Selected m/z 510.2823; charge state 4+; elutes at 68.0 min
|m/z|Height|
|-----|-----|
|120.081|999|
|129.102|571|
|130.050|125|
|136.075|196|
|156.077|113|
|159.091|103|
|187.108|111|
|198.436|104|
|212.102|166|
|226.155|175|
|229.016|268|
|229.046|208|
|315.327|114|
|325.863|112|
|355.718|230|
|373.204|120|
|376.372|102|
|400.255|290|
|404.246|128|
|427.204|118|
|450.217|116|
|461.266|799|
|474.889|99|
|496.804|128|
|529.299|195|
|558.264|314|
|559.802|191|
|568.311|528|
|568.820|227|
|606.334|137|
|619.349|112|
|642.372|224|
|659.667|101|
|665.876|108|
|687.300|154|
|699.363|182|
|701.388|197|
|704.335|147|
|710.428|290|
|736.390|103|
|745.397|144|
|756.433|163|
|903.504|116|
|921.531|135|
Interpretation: KGPRISAPNVDFNLEGPKV (highly likely)
Chemical formula: C91H148N26O27 | Calculated monoisotopic mass: 2037.1007 Da | Error: -0.3 ppm | Bonds covered: 8 of 18 | From protein: Neuroblast differentiation-associated protein AHNAK (AHNAK, Q09666) | Position in protein: 5443-5461 | Order not fixed by the main ion series: K1-A7, V10-D11, G16-V19
Peaks accounted for:
mz,ion
120.081,imm(F)
461.266,b9(2+)
568.311,b11(2+)
400.255,y4
710.428,b7
355.718,b7(2+)
642.372,y6
529.299,y5
559.802,b11-17(2+)
226.155,internal PK
212.102,internal PN
756.433,y7
921.531,b9
404.246,b8(2+)
903.504,y8

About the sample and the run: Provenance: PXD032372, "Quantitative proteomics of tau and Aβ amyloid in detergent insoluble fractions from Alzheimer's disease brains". Sample source (organism): Homo sapiens. Recorded for this sample: material: frontal cortex; clinical group: Alzheimer's disease. Digest: Lys-N. Measured on Orbitrap Eclipse (HCD).